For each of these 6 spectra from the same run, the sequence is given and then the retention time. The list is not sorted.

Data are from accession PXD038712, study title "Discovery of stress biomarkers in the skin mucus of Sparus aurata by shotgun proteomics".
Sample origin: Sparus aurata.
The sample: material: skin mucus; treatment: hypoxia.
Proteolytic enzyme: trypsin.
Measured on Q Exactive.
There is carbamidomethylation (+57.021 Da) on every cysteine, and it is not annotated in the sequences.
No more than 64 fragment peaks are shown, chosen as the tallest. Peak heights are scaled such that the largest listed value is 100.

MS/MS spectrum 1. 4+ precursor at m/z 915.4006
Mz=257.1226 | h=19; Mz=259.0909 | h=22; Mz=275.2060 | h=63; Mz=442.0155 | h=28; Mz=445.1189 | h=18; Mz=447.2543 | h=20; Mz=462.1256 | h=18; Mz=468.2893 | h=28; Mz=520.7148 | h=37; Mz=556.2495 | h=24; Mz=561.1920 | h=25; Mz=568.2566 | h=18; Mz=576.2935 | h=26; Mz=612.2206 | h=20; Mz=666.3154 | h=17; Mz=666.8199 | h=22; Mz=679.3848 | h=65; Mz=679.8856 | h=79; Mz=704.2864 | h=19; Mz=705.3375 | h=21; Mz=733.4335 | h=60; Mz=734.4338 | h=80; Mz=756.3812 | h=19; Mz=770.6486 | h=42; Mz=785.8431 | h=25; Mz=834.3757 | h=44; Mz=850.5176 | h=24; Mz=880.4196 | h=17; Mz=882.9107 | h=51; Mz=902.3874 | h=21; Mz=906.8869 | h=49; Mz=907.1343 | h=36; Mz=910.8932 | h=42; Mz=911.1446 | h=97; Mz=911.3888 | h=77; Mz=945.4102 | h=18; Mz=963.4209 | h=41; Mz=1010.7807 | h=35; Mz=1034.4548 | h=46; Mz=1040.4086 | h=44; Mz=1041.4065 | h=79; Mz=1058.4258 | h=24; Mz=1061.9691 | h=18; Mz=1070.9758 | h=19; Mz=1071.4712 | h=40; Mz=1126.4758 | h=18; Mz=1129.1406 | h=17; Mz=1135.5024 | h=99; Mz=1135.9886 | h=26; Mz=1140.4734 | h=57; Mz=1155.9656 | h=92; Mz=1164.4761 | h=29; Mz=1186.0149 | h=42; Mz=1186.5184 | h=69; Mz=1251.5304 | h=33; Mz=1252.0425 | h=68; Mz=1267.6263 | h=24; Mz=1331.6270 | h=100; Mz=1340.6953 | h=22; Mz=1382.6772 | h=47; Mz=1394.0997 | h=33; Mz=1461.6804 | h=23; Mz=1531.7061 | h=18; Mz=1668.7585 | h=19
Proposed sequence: QQEEDNKGEVMTEEEVDHAEPVTAEEEEGDKK [0.99]
Assignments: 257.1226: b2+; 259.0909: internal EE; 275.2060: y2+; 447.2543: y4+; 520.7148: b9-H2O++; 568.2566: y10++; 576.2935: y5+; 612.2206: b5-H2O+; 666.3154: y12++; 666.8199: y12++ iso1; 705.3375: y6+; 834.3757: y7+; 910.8932: p-H2O++++; 911.1446: p-NH3++++; 911.3888: b8-H2O+; 945.4102: y8-H2O+; 963.4209: y8+; 1034.4548: y9+; 1041.4065: b9-NH3+; 1058.4258: b9+; 1061.9691: y19-H2O++; 1070.9758: y19++; 1071.4712: y19++ iso1; 1126.4758: y20-H2O++; 1135.5024: y10+; 1140.4734: b10-NH3+; 1155.9656: b20-NH3++; 1164.4761: b20++; 1186.0149: y21++; 1186.5184: y21++ iso1; 1251.5304: y22++; 1252.0425: y22++ iso1; 1331.6270: y12+; 1394.0997: y25++; 1531.7061: y14+; 1668.7585: y15+
RT (min): 51.8

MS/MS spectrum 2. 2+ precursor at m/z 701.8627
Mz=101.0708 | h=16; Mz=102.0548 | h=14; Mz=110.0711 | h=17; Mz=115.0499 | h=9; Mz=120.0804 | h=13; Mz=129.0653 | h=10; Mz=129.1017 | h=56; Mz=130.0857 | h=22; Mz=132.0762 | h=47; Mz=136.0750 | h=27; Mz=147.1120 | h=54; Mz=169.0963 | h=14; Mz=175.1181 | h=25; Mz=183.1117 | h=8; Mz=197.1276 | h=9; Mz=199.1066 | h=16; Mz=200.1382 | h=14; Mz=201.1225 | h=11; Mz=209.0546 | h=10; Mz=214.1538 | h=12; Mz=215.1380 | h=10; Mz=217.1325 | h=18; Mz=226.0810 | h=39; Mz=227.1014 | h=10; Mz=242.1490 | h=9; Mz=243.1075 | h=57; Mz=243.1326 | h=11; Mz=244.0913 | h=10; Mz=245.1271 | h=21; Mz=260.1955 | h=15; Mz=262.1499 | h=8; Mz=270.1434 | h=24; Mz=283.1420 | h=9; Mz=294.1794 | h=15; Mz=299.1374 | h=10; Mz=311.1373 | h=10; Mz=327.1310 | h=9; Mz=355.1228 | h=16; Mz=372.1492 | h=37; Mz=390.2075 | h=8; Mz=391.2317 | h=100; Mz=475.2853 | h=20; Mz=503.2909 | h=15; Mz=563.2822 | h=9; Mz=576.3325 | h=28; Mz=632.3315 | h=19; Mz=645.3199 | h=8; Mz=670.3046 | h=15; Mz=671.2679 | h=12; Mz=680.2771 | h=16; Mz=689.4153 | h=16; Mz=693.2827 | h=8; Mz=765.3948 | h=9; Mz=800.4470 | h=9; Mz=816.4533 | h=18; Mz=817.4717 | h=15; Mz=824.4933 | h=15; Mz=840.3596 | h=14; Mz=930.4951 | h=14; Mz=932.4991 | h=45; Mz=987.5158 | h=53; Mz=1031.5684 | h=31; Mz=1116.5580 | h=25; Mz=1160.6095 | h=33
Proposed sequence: NQEVDQLTSQLK [0.99]
Assignments: 101.0708: imm Q; 102.0548: imm E; 129.1017: y1-H2O+; 130.0857: y1-NH3+; 147.1120: y1+; 226.0810: b2-NH3+; 243.1075: b2+; 260.1955: y2+; 355.1228: b3-NH3+; 372.1492: b3+; 475.2853: y4+; 576.3325: y5+; 689.4153: y6+; 800.4470: y7-NH3+; 817.4717: y7+; 932.4991: y8+; 1031.5684: y9+; 1160.6095: y10+
Further peaks fit a co-eluting peptide: SSLEGNLAEIQSR [z=2] - 175.1181: y1+; 262.1499: y2+; 390.2075: y3+; 503.2909: y4+; 632.3315: y5+; 816.4533: y7+; 930.4951: y8+; 987.5158: y9+; 1116.5580: y10+
RT (min): 70.3

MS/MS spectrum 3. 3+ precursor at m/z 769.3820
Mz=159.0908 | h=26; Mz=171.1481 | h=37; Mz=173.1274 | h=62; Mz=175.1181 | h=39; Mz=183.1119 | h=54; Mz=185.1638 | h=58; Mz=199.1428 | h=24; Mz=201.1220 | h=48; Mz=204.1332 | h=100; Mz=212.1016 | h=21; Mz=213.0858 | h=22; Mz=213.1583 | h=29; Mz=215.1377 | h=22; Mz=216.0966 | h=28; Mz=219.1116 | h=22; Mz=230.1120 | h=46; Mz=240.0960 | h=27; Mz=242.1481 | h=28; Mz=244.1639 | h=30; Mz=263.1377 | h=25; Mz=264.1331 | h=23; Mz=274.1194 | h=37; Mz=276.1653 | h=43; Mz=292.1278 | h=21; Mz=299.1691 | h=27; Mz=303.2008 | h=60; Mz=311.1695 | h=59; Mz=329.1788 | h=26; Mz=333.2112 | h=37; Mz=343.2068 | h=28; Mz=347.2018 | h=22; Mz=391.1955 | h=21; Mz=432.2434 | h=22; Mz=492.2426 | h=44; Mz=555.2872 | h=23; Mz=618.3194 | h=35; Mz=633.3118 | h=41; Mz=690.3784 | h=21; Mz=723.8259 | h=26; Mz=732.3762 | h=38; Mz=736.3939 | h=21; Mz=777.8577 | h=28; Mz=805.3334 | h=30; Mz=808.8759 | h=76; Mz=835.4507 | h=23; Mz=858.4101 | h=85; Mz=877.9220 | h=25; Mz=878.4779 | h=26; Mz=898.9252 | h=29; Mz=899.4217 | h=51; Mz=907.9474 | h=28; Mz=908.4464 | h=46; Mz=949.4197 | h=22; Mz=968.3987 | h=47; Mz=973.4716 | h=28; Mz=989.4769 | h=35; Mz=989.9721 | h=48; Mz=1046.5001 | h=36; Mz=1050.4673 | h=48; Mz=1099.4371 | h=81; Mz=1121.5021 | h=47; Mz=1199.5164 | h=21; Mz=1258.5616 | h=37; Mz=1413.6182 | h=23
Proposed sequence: VTQYVVGLSTHATSEDWEVGK [0.99]
Assignments: 159.0908: imm W; 171.1481: internal VV-CO; 173.1274: a2+; 183.1119: b2-H2O+; 199.1428: internal VV; 201.1220: b2+; 204.1332: y2+; 212.1016: internal TQ-H2O; 230.1120: internal TQ; 263.1377: internal YV; 264.1331: internal QY-CO; 292.1278: internal QY; 303.2008: y3+; 311.1695: b3-H2O+; 329.1788: b3+; 391.1955: internal QYV; 432.2434: y4+; 492.2426: b4+; 618.3194: y5+; 690.3784: b6+; 723.8259: y13++; 808.8759: y15++; 858.4101: y16++; 907.9474: y17++; 908.4464: y17++ iso1; 949.4197: y8+; 989.4769: y18++; 989.9721: y18++ iso1; 1050.4673: y9+; 1121.5021: y10+; 1258.5616: y11+
RT (min): 94.3

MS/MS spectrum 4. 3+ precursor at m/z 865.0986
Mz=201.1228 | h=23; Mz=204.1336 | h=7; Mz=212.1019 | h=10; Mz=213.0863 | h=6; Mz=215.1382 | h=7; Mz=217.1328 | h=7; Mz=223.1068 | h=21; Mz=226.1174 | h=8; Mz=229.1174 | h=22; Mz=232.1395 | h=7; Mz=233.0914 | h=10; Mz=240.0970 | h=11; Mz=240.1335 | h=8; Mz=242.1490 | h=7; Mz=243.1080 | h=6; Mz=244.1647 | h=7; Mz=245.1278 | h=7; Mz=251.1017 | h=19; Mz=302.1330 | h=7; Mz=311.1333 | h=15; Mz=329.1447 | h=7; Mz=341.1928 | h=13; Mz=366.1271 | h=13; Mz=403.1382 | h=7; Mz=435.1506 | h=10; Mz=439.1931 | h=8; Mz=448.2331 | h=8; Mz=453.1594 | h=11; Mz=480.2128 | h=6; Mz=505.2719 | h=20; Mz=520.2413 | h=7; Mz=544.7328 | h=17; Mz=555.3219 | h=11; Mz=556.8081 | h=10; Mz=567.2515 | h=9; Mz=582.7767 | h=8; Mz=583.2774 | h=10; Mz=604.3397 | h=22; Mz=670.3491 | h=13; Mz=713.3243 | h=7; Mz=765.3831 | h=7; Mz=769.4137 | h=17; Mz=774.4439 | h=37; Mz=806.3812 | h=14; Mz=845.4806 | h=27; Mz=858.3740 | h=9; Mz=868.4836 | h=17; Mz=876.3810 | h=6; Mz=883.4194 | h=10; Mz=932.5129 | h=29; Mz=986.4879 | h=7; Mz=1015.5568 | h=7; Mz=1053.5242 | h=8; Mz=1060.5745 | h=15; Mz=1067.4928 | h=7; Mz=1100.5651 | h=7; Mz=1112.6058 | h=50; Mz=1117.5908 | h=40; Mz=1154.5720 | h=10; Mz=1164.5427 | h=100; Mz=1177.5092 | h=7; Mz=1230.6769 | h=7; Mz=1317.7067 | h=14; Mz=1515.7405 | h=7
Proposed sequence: EQAQQQYTEAVSLGQSAGIVSSVGR [0.99]
Assignments: 232.1395: y2+; 240.0970: b2-H2O+; 242.1490: internal AGI; 302.1330: internal TEA; 311.1333: b3-H2O+; 329.1447: b3+; 439.1931: b4-H2O+; 505.2719: y5+; 567.2515: b5-H2O+; 604.3397: y6+; 713.3243: b6+; 774.4439: y8+; 845.4806: y9+; 858.3740: b7-H2O+; 876.3810: b7+; 932.5129: y10+; 1060.5745: y11+; 1100.5651: y12-NH3+; 1117.5908: y12+; 1177.5092: b10+; 1230.6769: y13+; 1317.7067: y14+
RT (min): 110.4

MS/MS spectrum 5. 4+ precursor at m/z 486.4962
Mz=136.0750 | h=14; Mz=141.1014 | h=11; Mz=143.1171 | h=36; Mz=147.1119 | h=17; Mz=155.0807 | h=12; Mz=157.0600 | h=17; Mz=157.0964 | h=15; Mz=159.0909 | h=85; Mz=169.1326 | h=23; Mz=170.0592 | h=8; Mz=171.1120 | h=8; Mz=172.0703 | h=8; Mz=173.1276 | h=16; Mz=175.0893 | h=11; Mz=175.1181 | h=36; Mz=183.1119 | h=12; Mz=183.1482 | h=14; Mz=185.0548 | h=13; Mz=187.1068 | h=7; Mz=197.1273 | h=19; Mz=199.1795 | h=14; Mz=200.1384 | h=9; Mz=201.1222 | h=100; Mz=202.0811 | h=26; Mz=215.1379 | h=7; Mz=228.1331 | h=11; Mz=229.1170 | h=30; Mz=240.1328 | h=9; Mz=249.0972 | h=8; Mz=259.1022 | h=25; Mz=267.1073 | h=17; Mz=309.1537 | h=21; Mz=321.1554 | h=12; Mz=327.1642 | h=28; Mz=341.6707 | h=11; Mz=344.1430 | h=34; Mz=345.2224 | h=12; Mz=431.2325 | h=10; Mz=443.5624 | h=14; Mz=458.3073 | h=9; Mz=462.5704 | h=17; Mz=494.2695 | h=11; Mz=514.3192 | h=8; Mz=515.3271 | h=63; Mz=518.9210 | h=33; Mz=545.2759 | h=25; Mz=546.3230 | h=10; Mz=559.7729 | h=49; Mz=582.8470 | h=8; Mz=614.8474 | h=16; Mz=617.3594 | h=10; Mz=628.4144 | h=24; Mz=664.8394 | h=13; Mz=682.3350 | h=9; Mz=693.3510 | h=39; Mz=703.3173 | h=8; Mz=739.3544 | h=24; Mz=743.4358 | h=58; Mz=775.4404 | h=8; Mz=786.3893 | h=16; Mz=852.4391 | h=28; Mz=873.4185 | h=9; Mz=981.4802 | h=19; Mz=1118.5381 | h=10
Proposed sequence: SNGIWGPIHELGHNQQR [0.99]
Assignments: 159.0909: imm W; 175.1181: y1+; 185.0548: b2-NH3+; 202.0811: b2+; 259.1022: b3+; 341.6707: y5++; 431.2325: y3+; 443.5624: y11+++; 462.5704: y12+++; 545.2759: y4+; 559.7729: y9++; 664.8394: y11++; 682.3350: y5+; 693.3510: y12++; 739.3544: y6+; 786.3893: y13++; 852.4391: y7+; 981.4802: y8+; 1118.5381: y9+
RT (min): 99.4

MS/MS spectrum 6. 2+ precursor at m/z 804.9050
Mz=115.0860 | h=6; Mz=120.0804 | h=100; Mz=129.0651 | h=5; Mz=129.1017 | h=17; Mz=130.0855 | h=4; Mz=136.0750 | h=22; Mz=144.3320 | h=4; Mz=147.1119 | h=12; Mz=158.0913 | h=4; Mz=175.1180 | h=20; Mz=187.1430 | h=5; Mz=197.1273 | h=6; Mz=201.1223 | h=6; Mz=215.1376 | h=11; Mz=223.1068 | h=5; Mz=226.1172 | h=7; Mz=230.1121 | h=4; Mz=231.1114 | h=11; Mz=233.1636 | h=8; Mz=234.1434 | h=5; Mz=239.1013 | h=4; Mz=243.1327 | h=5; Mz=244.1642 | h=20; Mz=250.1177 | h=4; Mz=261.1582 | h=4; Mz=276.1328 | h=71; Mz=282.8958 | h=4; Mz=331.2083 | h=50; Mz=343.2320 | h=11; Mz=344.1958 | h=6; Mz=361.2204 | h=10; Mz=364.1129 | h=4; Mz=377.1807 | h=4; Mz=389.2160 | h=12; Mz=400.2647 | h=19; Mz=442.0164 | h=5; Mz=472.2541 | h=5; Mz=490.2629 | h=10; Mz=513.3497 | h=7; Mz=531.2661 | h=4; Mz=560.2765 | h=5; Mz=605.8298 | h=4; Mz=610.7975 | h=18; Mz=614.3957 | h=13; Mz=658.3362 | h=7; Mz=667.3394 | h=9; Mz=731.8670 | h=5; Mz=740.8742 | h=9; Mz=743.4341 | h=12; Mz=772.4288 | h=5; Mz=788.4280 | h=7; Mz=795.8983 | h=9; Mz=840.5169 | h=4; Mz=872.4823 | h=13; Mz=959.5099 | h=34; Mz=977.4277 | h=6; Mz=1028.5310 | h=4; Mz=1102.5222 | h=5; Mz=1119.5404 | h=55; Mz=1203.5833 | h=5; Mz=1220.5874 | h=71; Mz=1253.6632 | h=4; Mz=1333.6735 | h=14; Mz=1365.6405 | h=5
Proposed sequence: GAFLTCSEETIRPK [0.99]
Assignments: 120.0804: imm F; 129.0651: b2+; 129.1017: y1-H2O+; 130.0855: y1-NH3+; 147.1119: y1+; 187.1430: internal LT-CO; 197.1273: internal LT-H2O; 215.1376: internal LT; 233.1636: internal FL-CO; 244.1642: y2+; 261.1582: internal FL; 276.1328: b3+; 361.2204: a4+; 389.2160: b4+; 400.2647: y3+; 472.2541: b5-H2O+; 490.2629: b5+; 513.3497: y4+; 560.2765: y9++; 610.7975: y10++; 614.3957: y5+; 658.3362: y11-H2O++; 667.3394: y11++; 731.8670: y12-H2O++; 740.8742: y12++; 743.4341: y6+; 795.8983: p-H2O++; 872.4823: y7+; 959.5099: y8+; 1102.5222: y9-NH3+; 1119.5404: y9+; 1220.5874: y10+; 1333.6735: y11+; 1365.6405: b12+
RT (min): 58.4